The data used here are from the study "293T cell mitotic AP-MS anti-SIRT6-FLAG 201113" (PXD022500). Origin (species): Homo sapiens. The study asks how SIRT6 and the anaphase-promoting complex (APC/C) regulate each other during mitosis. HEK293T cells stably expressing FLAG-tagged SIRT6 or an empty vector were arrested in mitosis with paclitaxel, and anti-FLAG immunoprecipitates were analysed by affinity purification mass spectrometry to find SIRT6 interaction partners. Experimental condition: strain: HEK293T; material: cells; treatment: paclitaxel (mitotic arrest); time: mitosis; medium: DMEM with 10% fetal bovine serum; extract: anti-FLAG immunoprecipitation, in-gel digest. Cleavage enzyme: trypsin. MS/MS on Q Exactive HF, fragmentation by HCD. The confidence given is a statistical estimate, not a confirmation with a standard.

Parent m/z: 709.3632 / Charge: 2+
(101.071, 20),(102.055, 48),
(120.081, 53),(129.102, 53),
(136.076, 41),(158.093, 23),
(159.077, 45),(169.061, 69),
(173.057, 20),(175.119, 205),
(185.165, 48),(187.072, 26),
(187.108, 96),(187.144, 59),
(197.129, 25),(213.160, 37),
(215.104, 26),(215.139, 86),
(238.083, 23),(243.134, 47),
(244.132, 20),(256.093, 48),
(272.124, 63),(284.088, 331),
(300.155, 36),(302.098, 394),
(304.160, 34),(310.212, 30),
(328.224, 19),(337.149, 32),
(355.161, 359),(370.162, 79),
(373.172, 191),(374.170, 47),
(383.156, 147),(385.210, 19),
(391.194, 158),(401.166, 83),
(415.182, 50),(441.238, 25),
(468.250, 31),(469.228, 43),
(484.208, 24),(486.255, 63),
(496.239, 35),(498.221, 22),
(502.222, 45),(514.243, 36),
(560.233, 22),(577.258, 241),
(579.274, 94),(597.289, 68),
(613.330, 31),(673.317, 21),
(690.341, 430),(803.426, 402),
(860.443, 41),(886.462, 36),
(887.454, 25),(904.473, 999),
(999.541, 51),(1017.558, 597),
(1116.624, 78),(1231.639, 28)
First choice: EGDVLTLLE(+57.02)SER
P(correct): 90%
Calculated mass: 1416.7096 Da; Precursor error: +1.6 ppm; Share of listed intensity explained: 80%; Backbone bonds with an ion: 10 of 11; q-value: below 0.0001; Protein match: Small ribosomal subunit protein eS28 (RPS28, P62857); Location: 52-63; Protein's organism: Homo sapiens
Peaks accounted for: 102.055 a1, 158.093 y1-NH3, 159.077 a2, 169.061 b2-H2O, 173.057 internal GD, 175.119 y1, 185.165 internal VL-CO, 187.072 b2, 187.108 internal DV-CO, 187.144 internal LT-CO, 197.129 internal LT-H2O, 213.160 internal VL, 215.104 internal DV, 215.139 internal LT, 272.124 internal GDV, 284.088 b3-H2O, 300.155 internal LE(+57.02), 302.098 b3, 304.160 y2, 310.212 internal LTL-H2O, 328.224 internal LTL, 373.172 a4, 374.170 y3-NH3, 383.156 b4-H2O, 385.210 internal GDVL, 391.194 y3, 401.166 b4, 496.239 b5-H2O, 560.233 y4-NH3, 577.258 y4, 597.289 b6-H2O, 673.317 y5-NH3, 690.341 y5, 803.426 y6, 886.462 y7-H2O, 887.454 y7-NH3, 904.473 y7, 999.541 y8-H2O, 1017.558 y8, 1116.624 y9